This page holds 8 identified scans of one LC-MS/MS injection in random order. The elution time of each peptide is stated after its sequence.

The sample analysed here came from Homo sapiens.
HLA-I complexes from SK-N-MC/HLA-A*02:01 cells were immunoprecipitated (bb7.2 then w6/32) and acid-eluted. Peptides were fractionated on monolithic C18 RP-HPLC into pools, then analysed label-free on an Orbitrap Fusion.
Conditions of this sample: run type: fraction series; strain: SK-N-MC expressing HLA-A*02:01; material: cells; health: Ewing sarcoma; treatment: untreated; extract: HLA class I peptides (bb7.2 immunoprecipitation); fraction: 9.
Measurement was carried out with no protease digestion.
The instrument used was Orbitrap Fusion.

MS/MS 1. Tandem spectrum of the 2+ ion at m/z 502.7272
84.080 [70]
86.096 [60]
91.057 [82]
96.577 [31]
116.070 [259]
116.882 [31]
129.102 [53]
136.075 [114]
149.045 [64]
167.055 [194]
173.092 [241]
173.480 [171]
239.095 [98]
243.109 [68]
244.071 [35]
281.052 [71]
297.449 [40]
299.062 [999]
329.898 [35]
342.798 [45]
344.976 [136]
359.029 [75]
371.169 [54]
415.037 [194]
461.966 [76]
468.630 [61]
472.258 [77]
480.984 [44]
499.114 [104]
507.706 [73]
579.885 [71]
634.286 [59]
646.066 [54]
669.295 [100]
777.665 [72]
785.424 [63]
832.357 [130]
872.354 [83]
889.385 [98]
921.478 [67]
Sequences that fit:
1. NQQPSNYGP - 0.99
Fragment ions:
84.080 [70] "unassigned"
86.096 [60] "unassigned"
91.057 [82] "unassigned"
96.577 [31] "unassigned"
116.070 [259] "y1"
116.882 [31] "unassigned"
129.102 [53] "unassigned"
136.075 [114] "Y immonium"
149.045 [64] "unassigned"
167.055 [194] "unassigned"
173.092 [241] "y2"
173.480 [171] "unassigned"
239.095 [98] "unassigned"
243.109 [68] "b2"
244.071 [35] "unassigned"
281.052 [71] "unassigned"
297.449 [40] "unassigned"
299.062 [999] "unassigned"
329.898 [35] "unassigned"
342.798 [45] "unassigned"
344.976 [136] "unassigned"
359.029 [75] "unassigned"
371.169 [54] "b3"
415.037 [194] "unassigned"
461.966 [76] "unassigned"
468.630 [61] "unassigned"
472.258 [77] "unassigned"
480.984 [44] "unassigned"
499.114 [104] "unassigned"
507.706 [73] "unassigned"
579.885 [71] "unassigned"
634.286 [59] "y6"
646.066 [54] "unassigned"
669.295 [100] "b6"
777.665 [72] "unassigned"
785.424 [63] "unassigned"
832.357 [130] "b7"
872.354 [83] "b8-17"
889.385 [98] "b8"
921.478 [67] "unassigned"
Eluted at 31.2 min

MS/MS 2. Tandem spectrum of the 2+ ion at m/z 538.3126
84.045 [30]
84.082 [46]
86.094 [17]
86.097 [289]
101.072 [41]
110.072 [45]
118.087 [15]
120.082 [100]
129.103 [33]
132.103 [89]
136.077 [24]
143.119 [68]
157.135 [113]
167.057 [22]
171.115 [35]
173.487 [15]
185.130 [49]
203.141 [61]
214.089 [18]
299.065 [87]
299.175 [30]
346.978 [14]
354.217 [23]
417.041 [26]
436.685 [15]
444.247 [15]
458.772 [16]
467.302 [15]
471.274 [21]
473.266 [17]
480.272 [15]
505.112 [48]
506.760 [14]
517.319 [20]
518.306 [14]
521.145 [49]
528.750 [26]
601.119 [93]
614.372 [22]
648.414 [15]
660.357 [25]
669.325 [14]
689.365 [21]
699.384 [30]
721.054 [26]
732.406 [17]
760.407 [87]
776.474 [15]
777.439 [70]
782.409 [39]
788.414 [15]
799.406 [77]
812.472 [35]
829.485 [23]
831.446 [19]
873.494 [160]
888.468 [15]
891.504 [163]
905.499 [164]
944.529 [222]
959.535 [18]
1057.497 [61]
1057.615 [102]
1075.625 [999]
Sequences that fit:
1. ALDQKGFLAL - 0.99
Fragment ions:
84.045 [30] "Q-17 immonium"
84.082 [46] "K-17 immonium"
86.094 [17] "unassigned"
86.097 [289] "L/I immonium"
101.072 [41] "Q immonium"
110.072 [45] "unassigned"
118.087 [15] "unassigned"
120.082 [100] "F immonium"
129.103 [33] "unassigned"
132.103 [89] "y1"
136.077 [24] "unassigned"
143.119 [68] "unassigned"
157.135 [113] "a2"
167.057 [22] "unassigned"
171.115 [35] "unassigned"
173.487 [15] "unassigned"
185.130 [49] "b2"
203.141 [61] "y2"
214.089 [18] "unassigned"
299.065 [87] "unassigned"
299.175 [30] "unassigned"
346.978 [14] "unassigned"
354.217 [23] "unassigned"
417.041 [26] "unassigned"
436.685 [15] "unassigned"
444.247 [15] "unassigned"
458.772 [16] "unassigned"
467.302 [15] "unassigned"
471.274 [21] "unassigned"
473.266 [17] "unassigned"
480.272 [15] "unassigned"
505.112 [48] "unassigned"
506.760 [14] "unassigned"
517.319 [20] "unassigned"
518.306 [14] "unassigned"
521.145 [49] "unassigned"
528.750 [26] "unassigned"
601.119 [93] "unassigned"
614.372 [22] "unassigned"
648.414 [15] "y6"
660.357 [25] "unassigned"
669.325 [14] "unassigned"
689.365 [21] "unassigned"
699.384 [30] "unassigned"
721.054 [26] "unassigned"
732.406 [17] "unassigned"
760.407 [87] "b7"
776.474 [15] "y7"
777.439 [70] "unassigned"
782.409 [39] "unassigned"
788.414 [15] "unassigned"
799.406 [77] "unassigned"
812.472 [35] "unassigned"
829.485 [23] "unassigned"
831.446 [19] "unassigned"
873.494 [160] "b8"
888.468 [15] "unassigned"
891.504 [163] "y8"
905.499 [164] "unassigned"
944.529 [222] "b9"
959.535 [18] "unassigned"
1057.497 [61] "unassigned"
1057.615 [102] "unassigned"
1075.625 [999] "p"
Looks chimeric with: AVQYFLHVV (2+, m/z 538.30): y1 118.087, b2 171.115, b3 299.175, y3 354.217, y4 467.302, y5 614.372, y6 777.439, y7 905.499
Eluted at 76.4 min

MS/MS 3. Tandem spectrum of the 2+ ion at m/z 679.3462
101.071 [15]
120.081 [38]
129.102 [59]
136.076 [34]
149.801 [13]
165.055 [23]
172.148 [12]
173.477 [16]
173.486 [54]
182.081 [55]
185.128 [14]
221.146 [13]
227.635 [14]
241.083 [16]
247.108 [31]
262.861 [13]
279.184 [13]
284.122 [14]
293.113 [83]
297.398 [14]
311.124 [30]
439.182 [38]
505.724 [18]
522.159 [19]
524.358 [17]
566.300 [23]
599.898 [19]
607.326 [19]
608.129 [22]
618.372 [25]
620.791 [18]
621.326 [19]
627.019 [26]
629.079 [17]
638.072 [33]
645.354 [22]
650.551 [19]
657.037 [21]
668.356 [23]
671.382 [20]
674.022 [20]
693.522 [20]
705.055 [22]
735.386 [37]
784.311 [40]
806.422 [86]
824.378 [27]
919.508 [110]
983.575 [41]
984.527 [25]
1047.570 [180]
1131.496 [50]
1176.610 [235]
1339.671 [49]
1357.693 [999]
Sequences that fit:
1. KLFM(+15.99)AQALQEY - 0.99
Fragment ions:
101.071 [15] "Q immonium"
120.081 [38] "F immonium"
129.102 [59] "unassigned"
136.076 [34] "Y immonium"
149.801 [13] "unassigned"
165.055 [23] "unassigned"
172.148 [12] "unassigned"
173.477 [16] "unassigned"
173.486 [54] "unassigned"
182.081 [55] "y1"
185.128 [14] "unassigned"
221.146 [13] "unassigned"
227.635 [14] "unassigned"
241.083 [16] "unassigned"
247.108 [31] "unassigned"
262.861 [13] "unassigned"
279.184 [13] "unassigned"
284.122 [14] "unassigned"
293.113 [83] "y2-18"
297.398 [14] "unassigned"
311.124 [30] "y2"
439.182 [38] "y3"
505.724 [18] "unassigned"
522.159 [19] "unassigned"
524.358 [17] "unassigned"
566.300 [23] "unassigned"
599.898 [19] "unassigned"
607.326 [19] "b5"
608.129 [22] "unassigned"
618.372 [25] "unassigned"
620.791 [18] "unassigned"
621.326 [19] "unassigned"
627.019 [26] "unassigned"
629.079 [17] "unassigned"
638.072 [33] "unassigned"
645.354 [22] "unassigned"
650.551 [19] "unassigned"
657.037 [21] "unassigned"
668.356 [23] "unassigned"
671.382 [20] "unassigned"
674.022 [20] "unassigned"
693.522 [20] "unassigned"
705.055 [22] "unassigned"
735.386 [37] "b6"
784.311 [40] "unassigned"
806.422 [86] "b7"
824.378 [27] "unassigned"
919.508 [110] "b8"
983.575 [41] "unassigned"
984.527 [25] "unassigned"
1047.570 [180] "b9"
1131.496 [50] "unassigned"
1176.610 [235] "b10"
1339.671 [49] "unassigned"
1357.693 [999] "unassigned"
Eluted at 65.4 min

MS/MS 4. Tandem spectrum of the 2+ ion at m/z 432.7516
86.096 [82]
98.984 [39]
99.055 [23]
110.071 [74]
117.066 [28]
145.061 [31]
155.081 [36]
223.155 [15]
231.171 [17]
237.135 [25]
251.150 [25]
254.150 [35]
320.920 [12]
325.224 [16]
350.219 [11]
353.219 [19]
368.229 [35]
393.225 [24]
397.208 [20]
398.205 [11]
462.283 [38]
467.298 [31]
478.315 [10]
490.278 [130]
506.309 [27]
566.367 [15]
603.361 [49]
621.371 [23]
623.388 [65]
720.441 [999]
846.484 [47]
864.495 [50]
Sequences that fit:
1. GSPGVVHLV - 0.99
Fragment ions:
86.096 [82] "L/I immonium"
98.984 [39] "unassigned"
99.055 [23] "unassigned"
110.071 [74] "H immonium"
117.066 [28] "a2"
145.061 [31] "b2"
155.081 [36] "int(PG)"
223.155 [15] "int(HL-28)"
231.171 [17] "y2"
237.135 [25] "int(VH)"
251.150 [25] "int(HL)"
254.150 [35] "int(PGV)"
320.920 [12] "unassigned"
325.224 [16] "unassigned"
350.219 [11] "y3-18"
353.219 [19] "int(PGVV)"
368.229 [35] "y3"
393.225 [24] "int(GVVH)"
397.208 [20] "unassigned"
398.205 [11] "b5"
462.283 [38] "unassigned"
467.298 [31] "y4"
478.315 [10] "unassigned"
490.278 [130] "int(PGVVH)"
506.309 [27] "unassigned"
566.367 [15] "y5"
603.361 [49] "int(PGVVHL)"
621.371 [23] "unassigned"
623.388 [65] "y6"
720.441 [999] "y7"
846.484 [47] "unassigned"
864.495 [50] "p"
Eluted at 51.5 min

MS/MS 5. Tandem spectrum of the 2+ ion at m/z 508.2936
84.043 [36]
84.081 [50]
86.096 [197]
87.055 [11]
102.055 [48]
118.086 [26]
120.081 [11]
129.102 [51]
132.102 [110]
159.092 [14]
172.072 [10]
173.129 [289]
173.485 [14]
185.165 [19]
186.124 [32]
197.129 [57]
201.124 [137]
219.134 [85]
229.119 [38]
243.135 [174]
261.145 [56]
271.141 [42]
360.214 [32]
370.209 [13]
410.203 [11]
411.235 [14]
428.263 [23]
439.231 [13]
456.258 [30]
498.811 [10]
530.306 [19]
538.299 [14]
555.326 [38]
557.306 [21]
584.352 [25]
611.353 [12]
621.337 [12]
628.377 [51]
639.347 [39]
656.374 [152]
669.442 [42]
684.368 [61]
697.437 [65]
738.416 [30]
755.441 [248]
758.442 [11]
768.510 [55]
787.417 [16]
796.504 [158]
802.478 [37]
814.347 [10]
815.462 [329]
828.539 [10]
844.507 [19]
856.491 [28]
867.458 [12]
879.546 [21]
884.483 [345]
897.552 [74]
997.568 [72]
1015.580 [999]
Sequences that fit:
1. SLGKNGVVEL - 0.99
Fragment ions:
84.043 [36] "E-18 immonium"
84.081 [50] "K-17 immonium"
86.096 [197] "L/I immonium"
87.055 [11] "N immonium"
102.055 [48] "E immonium"
118.086 [26] "unassigned"
120.081 [11] "unassigned"
129.102 [51] "unassigned"
132.102 [110] "y1"
159.092 [14] "unassigned"
172.072 [10] "int(NG)"
173.129 [289] "a2"
173.485 [14] "unassigned"
185.165 [19] "unassigned"
186.124 [32] "int(GK)"
197.129 [57] "unassigned"
201.124 [137] "b2"
219.134 [85] "unassigned"
229.119 [38] "int(VE)"
243.135 [174] "y2-18"
261.145 [56] "y2"
271.141 [42] "int(NGV)"
360.214 [32] "y3"
370.209 [13] "int(NGVV)"
410.203 [11] "unassigned"
411.235 [14] "unassigned"
428.263 [23] "unassigned"
439.231 [13] "unassigned"
456.258 [30] "unassigned"
498.811 [10] "unassigned"
530.306 [19] "unassigned"
538.299 [14] "unassigned"
555.326 [38] "unassigned"
557.306 [21] "b6"
584.352 [25] "unassigned"
611.353 [12] "unassigned"
621.337 [12] "unassigned"
628.377 [51] "a7"
639.347 [39] "b7-17"
656.374 [152] "b7"
669.442 [42] "unassigned"
684.368 [61] "unassigned"
697.437 [65] "unassigned"
738.416 [30] "b8-17"
755.441 [248] "b8"
758.442 [11] "y7"
768.510 [55] "unassigned"
787.417 [16] "unassigned"
796.504 [158] "unassigned"
802.478 [37] "unassigned"
814.347 [10] "unassigned"
815.462 [329] "y8"
828.539 [10] "unassigned"
844.507 [19] "unassigned"
856.491 [28] "a9"
867.458 [12] "b9-17"
879.546 [21] "unassigned"
884.483 [345] "b9"
897.552 [74] "unassigned"
997.568 [72] "unassigned"
1015.580 [999] "p"
Looks chimeric with: VLQRSLVTV (2+, m/z 507.82): y1 118.086, y2 219.134, b5 584.352, b6 697.437, b7 796.504, y7 802.478, b8 897.552
Eluted at 52.6 min

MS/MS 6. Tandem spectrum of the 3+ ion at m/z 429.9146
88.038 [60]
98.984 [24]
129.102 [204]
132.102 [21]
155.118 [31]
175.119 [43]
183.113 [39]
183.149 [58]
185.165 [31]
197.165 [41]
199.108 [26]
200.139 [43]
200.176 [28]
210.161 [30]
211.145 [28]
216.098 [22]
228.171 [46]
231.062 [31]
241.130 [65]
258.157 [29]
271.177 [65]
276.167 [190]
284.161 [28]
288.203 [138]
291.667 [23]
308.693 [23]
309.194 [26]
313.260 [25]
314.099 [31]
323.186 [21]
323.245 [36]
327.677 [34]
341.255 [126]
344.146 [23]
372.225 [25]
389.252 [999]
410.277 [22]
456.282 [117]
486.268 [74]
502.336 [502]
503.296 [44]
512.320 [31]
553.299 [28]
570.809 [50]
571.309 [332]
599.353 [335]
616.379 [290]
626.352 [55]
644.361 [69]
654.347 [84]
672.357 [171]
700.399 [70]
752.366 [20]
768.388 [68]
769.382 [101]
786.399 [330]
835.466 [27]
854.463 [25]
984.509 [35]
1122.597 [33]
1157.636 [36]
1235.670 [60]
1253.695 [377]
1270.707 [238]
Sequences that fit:
1. KVIDDTNITRL - 0.99
Fragment ions:
88.038 [60] "unassigned"
98.984 [24] "unassigned"
129.102 [204] "unassigned"
132.102 [21] "y1"
155.118 [31] "unassigned"
175.119 [43] "unassigned"
183.113 [39] "unassigned"
183.149 [58] "unassigned"
185.165 [31] "unassigned"
197.165 [41] "unassigned"
199.108 [26] "unassigned"
200.139 [43] "unassigned"
200.176 [28] "a2"
210.161 [30] "b2-18"
211.145 [28] "b2-17"
216.098 [22] "int(TN)"
228.171 [46] "b2"
231.062 [31] "int(DD)"
241.130 [65] "unassigned"
258.157 [29] "int(TR)"
271.177 [65] "y2-17"
276.167 [190] "unassigned"
284.161 [28] "unassigned"
288.203 [138] "y2"
291.667 [23] "unassigned"
308.693 [23] "y5^2"
309.194 [26] "unassigned"
313.260 [25] "a3"
314.099 [31] "unassigned"
323.186 [21] "unassigned"
323.245 [36] "b3-18"
327.677 [34] "b6-18^2"
341.255 [126] "b3"
344.146 [23] "int(IDD)"
372.225 [25] "y3-17"
389.252 [999] "y3"
410.277 [22] "unassigned"
456.282 [117] "b4"
486.268 [74] "unassigned"
502.336 [502] "y4"
503.296 [44] "unassigned"
512.320 [31] "unassigned"
553.299 [28] "b5-18"
570.809 [50] "unassigned"
571.309 [332] "b5"
599.353 [335] "y5-17"
616.379 [290] "y5"
626.352 [55] "unassigned"
644.361 [69] "a6"
654.347 [84] "b6-18"
672.357 [171] "b6"
700.399 [70] "y6-17"
752.366 [20] "unassigned"
768.388 [68] "b7-18"
769.382 [101] "unassigned"
786.399 [330] "b7"
835.466 [27] "unassigned"
854.463 [25] "unassigned"
984.509 [35] "unassigned"
1122.597 [33] "unassigned"
1157.636 [36] "unassigned"
1235.670 [60] "unassigned"
1253.695 [377] "unassigned"
1270.707 [238] "unassigned"
Eluted at 50.5 min

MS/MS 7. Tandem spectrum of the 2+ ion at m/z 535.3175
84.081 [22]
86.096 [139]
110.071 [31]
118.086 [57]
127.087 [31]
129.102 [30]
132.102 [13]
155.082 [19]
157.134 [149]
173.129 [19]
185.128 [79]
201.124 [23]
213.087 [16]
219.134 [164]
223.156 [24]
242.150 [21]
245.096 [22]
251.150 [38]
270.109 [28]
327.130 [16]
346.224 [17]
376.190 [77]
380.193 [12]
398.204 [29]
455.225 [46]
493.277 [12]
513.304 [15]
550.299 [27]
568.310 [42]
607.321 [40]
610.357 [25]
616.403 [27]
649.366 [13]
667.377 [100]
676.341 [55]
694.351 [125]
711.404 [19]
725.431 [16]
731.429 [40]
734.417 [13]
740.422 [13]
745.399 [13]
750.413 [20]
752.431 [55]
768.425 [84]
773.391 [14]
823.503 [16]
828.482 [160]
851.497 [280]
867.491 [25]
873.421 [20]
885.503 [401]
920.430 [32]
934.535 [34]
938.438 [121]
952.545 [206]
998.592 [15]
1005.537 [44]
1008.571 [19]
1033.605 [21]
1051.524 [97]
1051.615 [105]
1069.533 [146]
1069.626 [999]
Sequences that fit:
1. ALGPDGKLVTV - 0.99
Fragment ions:
84.081 [22] "K-17 immonium"
86.096 [139] "L/I immonium"
110.071 [31] "unassigned"
118.086 [57] "y1"
127.087 [31] "int(GP-28)"
129.102 [30] "unassigned"
132.102 [13] "unassigned"
155.082 [19] "int(GP)"
157.134 [149] "a2"
173.129 [19] "unassigned"
185.128 [79] "b2"
201.124 [23] "y2-18"
213.087 [16] "int(PD)"
219.134 [164] "y2"
223.156 [24] "unassigned"
242.150 [21] "b3"
245.096 [22] "unassigned"
251.150 [38] "unassigned"
270.109 [28] "int(GPD)"
327.130 [16] "int(GPDG)"
346.224 [17] "unassigned"
376.190 [77] "unassigned"
380.193 [12] "unassigned"
398.204 [29] "int(PDGK)"
455.225 [46] "unassigned"
493.277 [12] "unassigned"
513.304 [15] "unassigned"
550.299 [27] "unassigned"
568.310 [42] "unassigned"
607.321 [40] "unassigned"
610.357 [25] "int(PDGKLV)"
616.403 [27] "y6"
649.366 [13] "unassigned"
667.377 [100] "unassigned"
676.341 [55] "unassigned"
694.351 [125] "unassigned"
711.404 [19] "unassigned"
725.431 [16] "unassigned"
731.429 [40] "y7"
734.417 [13] "b8-18"
740.422 [13] "unassigned"
745.399 [13] "unassigned"
750.413 [20] "unassigned"
752.431 [55] "b8"
768.425 [84] "unassigned"
773.391 [14] "unassigned"
823.503 [16] "a9"
828.482 [160] "y8"
851.497 [280] "b9"
867.491 [25] "y9-18"
873.421 [20] "unassigned"
885.503 [401] "y9"
920.430 [32] "unassigned"
934.535 [34] "b10-18"
938.438 [121] "unassigned"
952.545 [206] "b10"
998.592 [15] "y10"
1005.537 [44] "unassigned"
1008.571 [19] "unassigned"
1033.605 [21] "unassigned"
1051.524 [97] "unassigned"
1051.615 [105] "unassigned"
1069.533 [146] "unassigned"
1069.626 [999] "p"
Looks chimeric with: HLLNESPM(+15.99)L (2+, m/z 535.27): y1 132.102, b2 251.150, y3 376.190, b5 607.321, b6 694.351, b8 938.438
Eluted at 57.4 min

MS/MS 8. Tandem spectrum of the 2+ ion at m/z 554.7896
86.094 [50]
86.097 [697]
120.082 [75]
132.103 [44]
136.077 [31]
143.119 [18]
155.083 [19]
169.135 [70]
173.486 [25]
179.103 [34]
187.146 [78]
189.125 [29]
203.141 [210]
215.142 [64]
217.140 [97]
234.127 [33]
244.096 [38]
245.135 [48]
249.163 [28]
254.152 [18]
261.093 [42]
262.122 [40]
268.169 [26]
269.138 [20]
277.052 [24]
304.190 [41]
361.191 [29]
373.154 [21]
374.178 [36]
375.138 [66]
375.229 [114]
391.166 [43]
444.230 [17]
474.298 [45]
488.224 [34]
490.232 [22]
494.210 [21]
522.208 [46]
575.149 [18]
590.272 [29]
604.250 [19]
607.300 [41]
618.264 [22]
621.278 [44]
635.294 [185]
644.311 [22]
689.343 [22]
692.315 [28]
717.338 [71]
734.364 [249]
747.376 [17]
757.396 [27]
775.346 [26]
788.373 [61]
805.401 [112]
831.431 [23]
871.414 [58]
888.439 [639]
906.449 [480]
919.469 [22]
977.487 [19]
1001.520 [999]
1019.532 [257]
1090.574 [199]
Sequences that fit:
1. IMENFVATLA - 0.99
Fragment ions:
86.094 [50] "unassigned"
86.097 [697] "L/I immonium"
120.082 [75] "F immonium"
132.103 [44] "unassigned"
136.077 [31] "unassigned"
143.119 [18] "unassigned"
155.083 [19] "unassigned"
169.135 [70] "unassigned"
173.486 [25] "unassigned"
179.103 [34] "unassigned"
187.146 [78] "int(TL-28)"
189.125 [29] "unassigned"
203.141 [210] "y2"
215.142 [64] "int(TL)"
217.140 [97] "a2"
234.127 [33] "int(NF-28)"
244.096 [38] "int(EN)"
245.135 [48] "b2"
249.163 [28] "unassigned"
254.152 [18] "unassigned"
261.093 [42] "int(ME)"
262.122 [40] "int(NF)"
268.169 [26] "unassigned"
269.138 [20] "unassigned"
277.052 [24] "unassigned"
304.190 [41] "y3"
361.191 [29] "int(NFV)"
373.154 [21] "int(ENF-18)"
374.178 [36] "b3"
375.138 [66] "int(MEN)"
375.229 [114] "y4"
391.166 [43] "int(ENF)"
444.230 [17] "unassigned"
474.298 [45] "y5"
488.224 [34] "b4"
490.232 [22] "int(ENFV)"
494.210 [21] "unassigned"
522.208 [46] "int(MENF)"
575.149 [18] "unassigned"
590.272 [29] "unassigned"
604.250 [19] "unassigned"
607.300 [41] "a5"
618.264 [22] "b5-17"
621.278 [44] "unassigned"
635.294 [185] "b5"
644.311 [22] "unassigned"
689.343 [22] "unassigned"
692.315 [28] "unassigned"
717.338 [71] "b6-17"
734.364 [249] "b6"
747.376 [17] "unassigned"
757.396 [27] "unassigned"
775.346 [26] "unassigned"
788.373 [61] "b7-17"
805.401 [112] "b7"
831.431 [23] "unassigned"
871.414 [58] "unassigned"
888.439 [639] "b8-18"
906.449 [480] "b8"
919.469 [22] "unassigned"
977.487 [19] "y9-18"
1001.520 [999] "b9-18"
1019.532 [257] "b9"
1090.574 [199] "unassigned"
Eluted at 94.0 min